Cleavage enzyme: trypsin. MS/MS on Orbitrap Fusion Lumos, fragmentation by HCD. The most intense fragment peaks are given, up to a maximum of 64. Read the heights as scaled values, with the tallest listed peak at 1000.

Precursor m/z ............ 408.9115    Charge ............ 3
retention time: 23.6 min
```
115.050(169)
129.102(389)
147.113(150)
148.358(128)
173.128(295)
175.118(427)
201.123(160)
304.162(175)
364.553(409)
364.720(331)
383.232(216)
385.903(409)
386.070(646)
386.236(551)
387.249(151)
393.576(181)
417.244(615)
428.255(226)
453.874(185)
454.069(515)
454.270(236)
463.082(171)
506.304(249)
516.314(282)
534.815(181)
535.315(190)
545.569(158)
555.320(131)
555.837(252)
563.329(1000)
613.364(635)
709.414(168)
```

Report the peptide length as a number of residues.
Residue count: 9.

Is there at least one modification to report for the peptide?
Yes; a diglycine remnant of ubiquitin on K4.

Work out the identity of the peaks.
- y1+, 175.118
- y2+, 304.162
- y3+, 417.244
- y6++, 428.255
- y7++, 506.304
- y4+, 516.314
- y8++, 563.329
- y5+, 613.364
- b5+, 709.414

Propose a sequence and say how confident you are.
{"VNRK(gg)PVIER": 0.99}

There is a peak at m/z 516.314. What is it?
The peak at m/z 516.314 comes from y4+, that is, the last 4 residues (VIER), charge 1+.

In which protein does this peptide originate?
Titin (Ttn, A2ASS6), residues 21326 to 21334.

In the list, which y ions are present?
y1, y2, y3, y4, y5, y6, y7 and y8.